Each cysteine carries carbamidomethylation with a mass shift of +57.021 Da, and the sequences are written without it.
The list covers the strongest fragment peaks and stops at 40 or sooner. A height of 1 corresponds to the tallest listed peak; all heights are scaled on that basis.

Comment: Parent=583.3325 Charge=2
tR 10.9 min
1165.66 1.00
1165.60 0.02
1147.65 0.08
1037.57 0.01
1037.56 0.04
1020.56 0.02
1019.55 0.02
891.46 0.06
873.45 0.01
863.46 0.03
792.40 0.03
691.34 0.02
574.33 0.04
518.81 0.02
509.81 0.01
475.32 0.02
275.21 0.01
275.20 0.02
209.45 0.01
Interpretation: ERYIETVKK (0.99)
Cleavages seen: 5 of 8; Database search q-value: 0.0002; Protein: Parvulin-like PPIase (BruAb1_1919, Q57AV6); Location: 282-290; Species: Brucella abortus; Observed mass: 1164.650 Da
Peaks accounted for:
1165.66 parent
891.46 b(7)
574.33 parent-H2O++
863.46 a(7)
792.40 b(6)
691.34 b(5)
475.32 y(4)
1019.55 b(8)
518.81 y(8)++
275.21 y(2)
873.45 b(7)-H2O
509.81 y(8)-H2O++

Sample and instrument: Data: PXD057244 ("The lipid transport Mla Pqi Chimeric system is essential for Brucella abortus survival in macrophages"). Origin (species): Brucella abortus. The study characterises Mpc, a lipid transport complex with homology to the Mla and Pqi systems, in Brucella abortus, looking at its roles in envelope stress tolerance, macrophage survival and outer membrane vesicle lipid composition. This proteomics dataset is a Strep-tag pull-down of MpcA from a strain carrying chromosomal MpcA-StrepTag, used to identify its interaction partners. The sample: material: cell lysate; extract: Strep-tag affinity pull-down of MpcA (MagStrep XT beads). Proteins were proteolysed with trypsin. Recorded on timsTOF Pro.